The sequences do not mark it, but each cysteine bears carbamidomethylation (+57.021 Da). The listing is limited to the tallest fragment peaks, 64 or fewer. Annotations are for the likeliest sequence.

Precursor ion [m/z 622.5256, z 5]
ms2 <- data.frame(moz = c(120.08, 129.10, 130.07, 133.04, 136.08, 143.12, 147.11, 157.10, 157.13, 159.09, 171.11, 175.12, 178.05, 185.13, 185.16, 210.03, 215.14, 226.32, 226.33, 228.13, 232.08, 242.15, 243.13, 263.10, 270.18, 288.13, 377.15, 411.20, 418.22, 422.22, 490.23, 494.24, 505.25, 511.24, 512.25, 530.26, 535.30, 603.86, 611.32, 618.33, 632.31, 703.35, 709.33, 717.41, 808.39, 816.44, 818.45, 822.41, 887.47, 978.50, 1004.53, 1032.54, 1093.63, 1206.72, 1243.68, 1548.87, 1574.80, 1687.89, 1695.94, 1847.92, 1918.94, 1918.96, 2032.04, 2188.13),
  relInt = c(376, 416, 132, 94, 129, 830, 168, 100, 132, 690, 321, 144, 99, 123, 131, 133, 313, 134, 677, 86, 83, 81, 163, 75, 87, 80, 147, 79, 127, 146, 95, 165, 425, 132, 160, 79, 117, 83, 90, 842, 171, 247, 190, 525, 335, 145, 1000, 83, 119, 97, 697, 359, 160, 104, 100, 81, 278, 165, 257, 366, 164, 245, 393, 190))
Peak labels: y1 = 147.11; y9 = 1032.54; y14 = 1574.80; y15 = 1687.89; y16 = 1847.92; y17 = 1918.96; y18 = 2032.04; y20 = 2188.13; b4 = 422.22; b5 = 535.30; b8 = 808.39; b10 = 978.50; y1-18 = 129.10; b13-18 = 1243.68; internal-GLG = 228.13; internal-AGI = 242.15; internal-LGV = 270.18; immonium C(cam) = 133.04
First choice: VNHALSEGLGVIACIGEKLDEREAGITEK, fairly high
Modifications: only the fixed ones | Elemental formula: C132H222N38O46S | Theoretical neutral mass: 3107.5921 Da | Precursor mass error: -0.2 ppm | Matched intensity: 25% | Bond coverage: 12 of 28 | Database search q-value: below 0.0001 | Order taken from the database: V1-A4, S6-G8, G16-D20, E21-E28

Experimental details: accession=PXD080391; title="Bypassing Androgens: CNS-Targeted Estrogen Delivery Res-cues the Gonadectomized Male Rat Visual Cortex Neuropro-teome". Source organism: Rattus norvegicus. Sample conditions: strain: Brown Norway; material: visual cortex. Cleaved with trypsin. Tandem mass spectra were obtained on Orbitrap Exploris 480.